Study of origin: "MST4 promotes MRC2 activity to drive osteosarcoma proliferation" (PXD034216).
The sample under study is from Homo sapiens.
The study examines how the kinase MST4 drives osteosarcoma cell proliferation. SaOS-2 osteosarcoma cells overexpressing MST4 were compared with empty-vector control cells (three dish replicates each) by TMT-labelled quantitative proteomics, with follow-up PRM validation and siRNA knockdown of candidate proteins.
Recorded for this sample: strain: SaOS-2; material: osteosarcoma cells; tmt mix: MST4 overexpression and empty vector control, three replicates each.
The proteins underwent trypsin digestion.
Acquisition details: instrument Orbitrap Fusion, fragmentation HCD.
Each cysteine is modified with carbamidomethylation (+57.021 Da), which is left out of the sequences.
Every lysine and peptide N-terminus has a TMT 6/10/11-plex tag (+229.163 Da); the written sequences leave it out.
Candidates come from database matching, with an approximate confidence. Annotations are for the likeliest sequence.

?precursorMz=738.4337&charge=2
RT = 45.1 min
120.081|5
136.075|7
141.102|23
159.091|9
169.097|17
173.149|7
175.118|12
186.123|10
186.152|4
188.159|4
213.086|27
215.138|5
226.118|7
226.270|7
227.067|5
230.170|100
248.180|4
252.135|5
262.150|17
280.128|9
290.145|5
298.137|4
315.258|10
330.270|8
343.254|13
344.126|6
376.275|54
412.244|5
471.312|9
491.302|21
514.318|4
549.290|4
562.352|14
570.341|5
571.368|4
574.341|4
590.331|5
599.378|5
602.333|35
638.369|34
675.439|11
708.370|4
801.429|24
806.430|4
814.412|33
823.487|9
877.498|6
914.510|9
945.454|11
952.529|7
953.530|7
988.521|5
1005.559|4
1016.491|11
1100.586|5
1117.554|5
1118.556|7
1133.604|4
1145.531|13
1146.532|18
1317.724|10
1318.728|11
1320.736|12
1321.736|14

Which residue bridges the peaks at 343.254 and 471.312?
Observed difference: 128.058. Matching residue: glutamine (Q). Residue mass: 128.059.

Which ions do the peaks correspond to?
376.275 y1 | 562.352 y2 | 675.439 y3 | 877.498 y5 | 1005.559 y6 | 1133.604 y7 | 343.254 b1 | 471.312 b2 | 599.378 b3 | 801.429 b5 | 914.510 b6 | 1100.586 b7 | 988.521 y6-NH3 | 315.258 a1 | 571.368 a3 | 159.091 imm. W | 230.170 whole tag

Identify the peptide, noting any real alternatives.
LQQSDIWK
Estimated confidence: 99%
Not ruled out: none

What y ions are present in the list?
y1, y2, y3, y5, y6 and y7.

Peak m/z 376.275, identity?
The annotation at m/z 376.275 is y1, which stands for the last residue (K), charge 1+.

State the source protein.
Heparan sulfate 2-O-sulfotransferase 1 (HS2ST1, Q7LGA3), residues 304 to 311.

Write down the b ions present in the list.
b1, b2, b3, b5, b6 and b7.